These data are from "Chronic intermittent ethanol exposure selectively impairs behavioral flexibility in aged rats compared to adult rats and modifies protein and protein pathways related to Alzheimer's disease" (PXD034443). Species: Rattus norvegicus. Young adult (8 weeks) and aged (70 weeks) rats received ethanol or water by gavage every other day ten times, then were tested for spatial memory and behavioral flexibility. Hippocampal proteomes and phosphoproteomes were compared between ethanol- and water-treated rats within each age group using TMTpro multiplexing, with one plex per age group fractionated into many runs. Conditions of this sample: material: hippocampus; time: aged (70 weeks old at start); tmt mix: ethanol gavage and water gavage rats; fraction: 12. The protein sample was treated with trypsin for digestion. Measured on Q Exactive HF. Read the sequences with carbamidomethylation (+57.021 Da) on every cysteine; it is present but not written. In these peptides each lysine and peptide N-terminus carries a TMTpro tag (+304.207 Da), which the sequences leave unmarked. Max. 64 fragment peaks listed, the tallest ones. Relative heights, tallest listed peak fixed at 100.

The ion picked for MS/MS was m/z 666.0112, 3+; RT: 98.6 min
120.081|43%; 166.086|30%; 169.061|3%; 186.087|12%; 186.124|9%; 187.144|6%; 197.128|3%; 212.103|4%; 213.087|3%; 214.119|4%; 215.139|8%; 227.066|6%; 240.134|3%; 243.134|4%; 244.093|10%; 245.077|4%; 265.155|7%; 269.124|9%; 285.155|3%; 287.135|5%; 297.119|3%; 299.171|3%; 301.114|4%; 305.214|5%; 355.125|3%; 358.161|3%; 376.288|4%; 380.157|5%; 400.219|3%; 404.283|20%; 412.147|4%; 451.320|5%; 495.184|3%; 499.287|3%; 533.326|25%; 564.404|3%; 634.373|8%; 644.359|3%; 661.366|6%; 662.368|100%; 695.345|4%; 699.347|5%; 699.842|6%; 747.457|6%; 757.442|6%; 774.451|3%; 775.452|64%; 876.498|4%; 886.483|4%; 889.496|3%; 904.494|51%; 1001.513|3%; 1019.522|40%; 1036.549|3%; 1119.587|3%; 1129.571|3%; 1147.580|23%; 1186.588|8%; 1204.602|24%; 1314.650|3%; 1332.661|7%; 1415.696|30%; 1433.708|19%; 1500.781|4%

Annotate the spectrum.
120.081,immonium F
166.086,y1
186.087,internal QG
186.124,internal NV-28
187.144,internal TL-28
197.128,internal TL-18
214.119,internal NV
215.139,internal TL
227.066,internal ED-18
243.134,internal EL
244.093,internal DQ
245.077,internal ED
265.155,y2
269.124,internal GQT-18
285.155,internal ANV
287.135,internal GQT
299.171,internal LAN
301.114,internal DQG
305.214,tag ion
358.161,internal LED
376.288,a1
400.219,internal GQTL
404.283,b1
533.326,b2
634.373,a3
644.359,b3-18
662.368,b3
747.457,a4
757.442,b4-18
775.452,b4
876.498,a5
886.483,b5-18
904.494,b5
1001.513,b6-18
1019.522,b6
1119.587,a7
1129.571,b7-18
1147.580,b7
1186.588,b8-18
1204.602,b8
1314.650,b9-18
1332.661,b9
1415.696,b10-18
1433.708,b10

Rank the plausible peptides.
VEELEDQGQTLANVF, probability 0.99

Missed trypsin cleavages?
None present.

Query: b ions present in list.
b1, b2, b3, b4, b5, b6, b7, b8, b9 and b10.